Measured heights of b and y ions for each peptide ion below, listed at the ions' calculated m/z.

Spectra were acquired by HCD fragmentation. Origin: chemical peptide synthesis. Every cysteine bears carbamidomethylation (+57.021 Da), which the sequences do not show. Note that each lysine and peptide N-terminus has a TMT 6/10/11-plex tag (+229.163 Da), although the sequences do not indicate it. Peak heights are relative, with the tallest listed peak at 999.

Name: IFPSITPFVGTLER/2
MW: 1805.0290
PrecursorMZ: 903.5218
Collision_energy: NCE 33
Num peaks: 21
175.119 200 y1
304.162 10 y2
343.254 999 b1
417.246 20 y3
490.323 849 b2
575.315 40 y5
587.375 20 b3
658.864 20 y12++
674.407 80 b4
732.398 70 y13++
787.492 100 b5
888.539 200 b6
918.504 160 y8
1019.552 100 y9
1132.660 60 b8
1219.668 50 y11
1231.729 30 b9
1316.721 450 y12
1389.798 10 b11
1463.789 250 y13
1631.925 20 b13

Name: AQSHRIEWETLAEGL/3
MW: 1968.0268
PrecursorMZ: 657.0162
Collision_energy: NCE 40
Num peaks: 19
132.102 699 y1
189.123 559 y2
301.207 180 b1
318.166 40 y3
405.233 160 b5++
429.266 80 b2
461.775 40 b6++
516.298 70 b3
526.296 579 b7++
619.336 270 b8++
653.357 70 b4
683.857 999 b9++
734.381 749 b10++
790.923 280 b11++
826.441 170 b12++
890.963 40 b13++
1051.585 40 b7
1366.707 30 b9
1467.754 40 b10

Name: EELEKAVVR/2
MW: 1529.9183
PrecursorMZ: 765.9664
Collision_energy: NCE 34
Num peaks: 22
175.119 999 y1
274.187 80 y2
359.213 380 b1
373.256 80 y3
401.279 170 y5++
444.293 110 y4
488.255 410 b2
522.342 320 y7++
544.324 90 b5++
579.842 350 b6++
586.864 380 y8++
629.376 679 b7++
678.911 629 b8++
730.382 330 b4
801.551 519 y5
930.593 160 y6
1043.677 180 y7
1087.640 90 b5
1158.677 140 b6
1172.720 240 y8
1257.745 160 b7
1356.814 320 b8

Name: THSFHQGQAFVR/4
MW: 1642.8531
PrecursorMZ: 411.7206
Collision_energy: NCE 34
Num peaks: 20
175.119 879 y1
211.132 40 y3++
274.187 999 y2
280.484 60 b5+++
323.170 110 b6+++
342.177 220 b7+++
384.863 70 b8+++
403.219 40 y7++
420.222 370 b5++
421.256 969 y3
484.251 250 b6++
492.293 859 y4
512.762 390 b7++
576.791 230 b8++
612.310 50 b9++
620.352 110 y5
677.373 270 y6
702.377 70 b4
805.432 70 y7
839.436 60 b5

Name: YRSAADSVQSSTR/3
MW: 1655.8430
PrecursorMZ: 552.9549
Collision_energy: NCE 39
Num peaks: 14
175.119 280 y1
275.171 120 b2++
276.167 40 y2
318.687 40 b3++
363.199 80 y3
447.238 999 b6++
450.231 200 y4
490.754 200 b7++
540.288 120 b8++
578.289 240 y5
604.317 120 b9++
647.833 40 b10++
677.358 80 y6
764.390 200 y7

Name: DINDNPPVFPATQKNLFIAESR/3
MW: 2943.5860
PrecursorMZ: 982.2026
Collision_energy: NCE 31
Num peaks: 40
175.119 100 y1
262.151 400 y2
345.197 250 b1
391.194 30 y3
458.281 140 b2
462.231 90 y4
572.324 90 b3
575.315 60 y5
653.888 40 y9++
687.351 999 b4
717.917 30 y10++
722.383 90 y6
768.441 70 y11++
801.394 909 b5
835.467 50 y7
852.486 450 y13++
898.447 100 b6
926.020 240 y14++
949.510 100 y8
975.554 30 y15++
998.549 70 b14++
1024.081 210 y16++
1055.570 70 b15++
1072.607 769 y17++
1094.568 190 b8
1112.112 70 b16++
1129.628 659 y18++
1185.646 90 b17++
1187.142 70 y19++
1241.636 180 b9
1242.189 60 b18++
1244.163 110 y20++
1277.707 30 b19++
1300.705 80 y21++
1306.768 50 y9
1342.228 140 b20++
1385.744 90 b21++
1434.827 30 y10
1703.964 160 y13
1851.033 40 y14

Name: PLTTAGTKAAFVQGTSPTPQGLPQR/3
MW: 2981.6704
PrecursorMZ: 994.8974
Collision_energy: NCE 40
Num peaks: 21
175.119 929 y1
400.230 639 y3
440.307 609 b2
541.355 340 b3
570.336 310 y5
614.887 629 b8++
642.402 290 b4
650.405 569 b9++
685.924 999 b10++
713.440 210 b5
759.458 889 b11++
795.447 639 y7
808.992 280 b12++
871.509 210 b7
873.022 509 b13++
993.548 649 y9
1056.592 210 y18++
1080.580 390 y10
1238.649 569 y12
1366.707 549 y13
1465.776 330 y14

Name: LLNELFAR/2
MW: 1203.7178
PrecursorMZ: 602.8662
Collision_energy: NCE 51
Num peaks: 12
175.119 999 y1
246.156 160 y2
343.254 839 b1
393.224 100 y3
456.338 539 b2
506.309 170 y4
570.381 809 b3
635.351 30 y5
699.424 569 b4
749.394 40 y6
812.508 50 b5
862.478 40 y7

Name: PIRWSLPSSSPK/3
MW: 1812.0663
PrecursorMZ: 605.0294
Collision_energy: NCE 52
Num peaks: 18
237.168 90 y2++
298.708 290 b3++
327.223 70 b1
376.276 749 y1
391.747 30 b4++
435.263 140 b5++
440.307 440 b2
473.328 999 y2
540.332 20 b7++
560.361 140 y3
583.848 20 b8++
596.408 120 b3
647.393 120 y4
734.425 120 y5
782.487 40 b4
831.477 110 y6
869.519 50 b5
982.604 30 b6

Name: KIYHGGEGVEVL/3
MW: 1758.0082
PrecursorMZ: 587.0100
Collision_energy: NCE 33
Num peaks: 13
132.102 100 y1
231.170 120 y2
432.291 10 b3++
500.821 100 b4++
529.332 40 b5++
557.842 30 b6++
587.428 20 b1
622.364 100 b7++
650.874 450 b8++
700.409 400 b9++
764.930 999 b10++
814.464 70 b11++
863.576 10 b3

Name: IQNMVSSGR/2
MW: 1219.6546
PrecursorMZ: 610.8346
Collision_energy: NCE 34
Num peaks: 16
175.119 649 y1
232.140 80 y2
319.172 100 y3
343.254 699 b1
406.204 200 y4
471.313 330 b2
505.273 90 y5
585.356 619 b3
636.313 190 y6
716.396 759 b4
750.356 320 y7
815.465 609 b5
878.415 999 y8
902.497 330 b6
989.529 140 b7
1046.550 260 b8

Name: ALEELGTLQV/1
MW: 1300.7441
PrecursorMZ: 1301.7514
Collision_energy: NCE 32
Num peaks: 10
246.145 30 y2
301.207 260 b1
414.291 260 b2
543.334 460 b3
672.377 999 b4
785.461 589 b5
842.482 480 b6
943.530 599 b7
1056.614 280 b8
1184.672 270 b9

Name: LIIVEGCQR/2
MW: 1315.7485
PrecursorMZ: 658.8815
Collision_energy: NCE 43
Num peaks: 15
175.119 440 y1
303.178 120 y2
343.254 999 b1
456.338 769 b2
463.208 50 y3
520.230 609 y4
569.422 669 b3
649.272 120 y5
668.491 290 b4
748.341 170 y6
797.533 150 b5
854.555 90 b6
861.425 230 y7
974.509 240 y8
1014.586 10 b7

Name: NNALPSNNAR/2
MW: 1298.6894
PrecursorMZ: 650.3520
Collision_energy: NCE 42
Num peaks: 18
175.119 460 y1
246.156 110 y2
329.667 10 y6++
344.213 300 b1
360.199 60 y3
458.256 509 b2
474.242 60 y4
529.293 999 b3
561.274 50 y5
642.377 909 b4
658.327 519 y6
739.430 20 b5
771.411 140 y7
826.462 40 b6
842.448 130 y8
940.505 50 b7
956.491 140 y9
1054.548 30 b8